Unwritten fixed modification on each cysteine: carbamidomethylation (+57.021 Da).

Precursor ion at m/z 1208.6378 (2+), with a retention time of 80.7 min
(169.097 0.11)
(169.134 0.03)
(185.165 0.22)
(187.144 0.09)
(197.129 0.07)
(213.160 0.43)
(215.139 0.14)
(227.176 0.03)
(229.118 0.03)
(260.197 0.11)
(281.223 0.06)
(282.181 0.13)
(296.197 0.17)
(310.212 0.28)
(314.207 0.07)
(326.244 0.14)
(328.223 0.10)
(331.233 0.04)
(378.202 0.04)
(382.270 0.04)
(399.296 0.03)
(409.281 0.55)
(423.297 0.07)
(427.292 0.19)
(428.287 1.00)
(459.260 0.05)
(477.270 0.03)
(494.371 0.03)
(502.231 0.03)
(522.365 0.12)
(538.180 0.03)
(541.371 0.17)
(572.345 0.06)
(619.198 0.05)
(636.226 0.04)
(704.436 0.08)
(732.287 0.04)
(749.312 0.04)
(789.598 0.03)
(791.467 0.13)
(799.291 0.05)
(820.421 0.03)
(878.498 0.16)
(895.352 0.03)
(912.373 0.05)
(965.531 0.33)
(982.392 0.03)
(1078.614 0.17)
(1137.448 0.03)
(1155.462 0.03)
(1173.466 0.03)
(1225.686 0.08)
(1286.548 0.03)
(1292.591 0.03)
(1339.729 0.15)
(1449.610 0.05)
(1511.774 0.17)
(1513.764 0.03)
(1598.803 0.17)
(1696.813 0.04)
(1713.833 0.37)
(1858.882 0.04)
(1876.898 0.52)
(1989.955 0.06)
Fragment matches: 260.197 -> y2 +LK; 331.233 -> y3 +A; 428.287 -> y4 +P; 541.371 -> y5 +L; 704.436 -> y6 +Y; 791.467 -> y7 +S; 878.498 -> y8 +S; 965.531 -> y9 +S; 1078.614 -> y10 +L; 1225.686 -> y11 +F; 1339.729 -> y12 +N; 1511.774 -> y14 +GD; 1598.803 -> y15 +S; 1713.833 -> y16 +N[+0.9840]; 1876.898 -> y17 +Y; 213.160 -> b2 +VL; 326.244 -> b3 +L; 427.292 -> b4 +T; 314.207 -> y3-NH3; 1696.813 -> y16-NH3; 409.281 -> b4-H2O; 522.365 -> b5-H2O; 1858.882 -> b17-NH3; 185.165 -> a2; 399.296 -> a4; 169.097 -> PA internal; 187.144 -> LT-CO internal; 197.129 -> LT-H2O internal; 215.139 -> LT internal; 227.176 -> LL internal; 282.181 -> LPA internal; 310.212 -> LLT-H2O internal; 328.223 -> LLT internal; 378.202 -> TIY internal
Candidate sequences:
1. VLLTIYN[+0.9840]SGDNFLSSSYLPALK | firm, 99%
Mods: deamidation on N7; Molecular formula: C112H174N24O35; Monoisotopic mass: 2415.2573 Da; Error: +1.5 ppm

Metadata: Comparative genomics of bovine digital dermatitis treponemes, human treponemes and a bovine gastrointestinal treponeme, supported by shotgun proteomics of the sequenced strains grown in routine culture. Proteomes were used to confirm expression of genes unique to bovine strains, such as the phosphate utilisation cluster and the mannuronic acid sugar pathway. Conditions of this sample: organism: Treponema phagedenis; material: cell pellet. Peptides were produced with trypsin as the protease. Note that the instrument was Q Exactive.